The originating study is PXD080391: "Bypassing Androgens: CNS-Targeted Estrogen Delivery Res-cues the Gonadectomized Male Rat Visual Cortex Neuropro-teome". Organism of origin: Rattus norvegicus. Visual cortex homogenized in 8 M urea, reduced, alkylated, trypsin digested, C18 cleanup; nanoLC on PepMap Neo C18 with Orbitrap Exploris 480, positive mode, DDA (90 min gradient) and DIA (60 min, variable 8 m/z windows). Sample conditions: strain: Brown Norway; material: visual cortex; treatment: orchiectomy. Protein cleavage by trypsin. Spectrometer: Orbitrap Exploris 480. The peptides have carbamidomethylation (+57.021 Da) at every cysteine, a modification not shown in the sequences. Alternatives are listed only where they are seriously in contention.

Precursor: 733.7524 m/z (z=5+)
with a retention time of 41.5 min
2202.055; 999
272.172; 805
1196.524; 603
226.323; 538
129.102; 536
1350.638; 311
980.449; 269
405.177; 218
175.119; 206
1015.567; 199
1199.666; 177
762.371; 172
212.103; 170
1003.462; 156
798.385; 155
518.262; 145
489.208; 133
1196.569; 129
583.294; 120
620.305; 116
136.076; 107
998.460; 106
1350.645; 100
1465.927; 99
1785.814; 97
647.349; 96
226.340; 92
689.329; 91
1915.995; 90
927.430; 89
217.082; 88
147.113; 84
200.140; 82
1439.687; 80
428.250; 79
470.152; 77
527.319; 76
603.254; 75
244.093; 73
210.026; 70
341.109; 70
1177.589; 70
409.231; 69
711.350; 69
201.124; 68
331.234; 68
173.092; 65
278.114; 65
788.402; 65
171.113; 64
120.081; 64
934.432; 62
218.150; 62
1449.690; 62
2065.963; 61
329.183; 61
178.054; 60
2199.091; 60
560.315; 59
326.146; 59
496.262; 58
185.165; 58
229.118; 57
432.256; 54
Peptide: AKEVVENEQTAASELDEGKASQPGPTAESQSSPHR
ID confidence: good, 90%
Modifications: none
Chemical formula: C150H242N46O61
Mass error: +0.2 ppm
Bonds covered: 15 of 34
Observed mass: 3663.726 Da
Order taken from the database: A1-K2, E6-L15, D16-Q22, P23-G24, P25-T26, P33-H34
Peaks accounted for:
175.119 → y(1)
200.140 → b(2)
329.183 → b(3)
409.231 → y(3)
428.250 → b(4)
496.262 → y(4)
527.319 → b(5)
583.294 → y(5)
689.329 → y(20)^3
711.350 → y(6)
798.385 → y(7)
927.430 → y(8)
980.449 → y(9)-18
998.460 → y(9)
1196.569 → y(11)
1350.638 → y(13)
2065.963 → y(20)